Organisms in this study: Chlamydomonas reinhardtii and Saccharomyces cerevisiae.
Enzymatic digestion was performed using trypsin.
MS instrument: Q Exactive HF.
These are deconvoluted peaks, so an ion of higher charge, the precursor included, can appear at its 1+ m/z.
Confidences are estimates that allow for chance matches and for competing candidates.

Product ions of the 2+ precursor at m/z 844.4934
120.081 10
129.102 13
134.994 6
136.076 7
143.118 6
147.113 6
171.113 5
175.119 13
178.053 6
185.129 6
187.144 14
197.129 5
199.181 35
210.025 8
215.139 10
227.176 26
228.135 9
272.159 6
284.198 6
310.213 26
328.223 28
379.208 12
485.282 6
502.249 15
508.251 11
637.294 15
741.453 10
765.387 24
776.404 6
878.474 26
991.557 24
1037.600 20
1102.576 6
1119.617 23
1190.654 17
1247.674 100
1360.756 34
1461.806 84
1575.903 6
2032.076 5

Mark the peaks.
y1: 175.119
y3: 379.208
y4: 508.251
y5: 637.294
y6: 765.387
y7: 878.474
y8: 991.557
y9: 1119.617
y10: 1190.654
y11: 1247.674
y12: 1360.756
y13: 1461.806
b2: 227.176
b3: 328.223
b3-H2O: 310.213
a2: 199.181
int(IG-CO): 143.118
int(IG): 171.113
int(IT-CO): 187.144
int(IT-H2O): 197.129
int(IT): 215.139
int(TIG): 272.159
imm. F: 120.081

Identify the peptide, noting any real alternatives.
1. IITIGAQLLKEEGFR (prob. 0.99)

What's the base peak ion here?
m/z: 1247.674 | Ion: y11 | Description: the last 11 residues (GAQLLKEEGFR), charge 1+

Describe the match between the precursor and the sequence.
The calculated m/z equals 844.4907; accordingly, the error equals +3.2 ppm.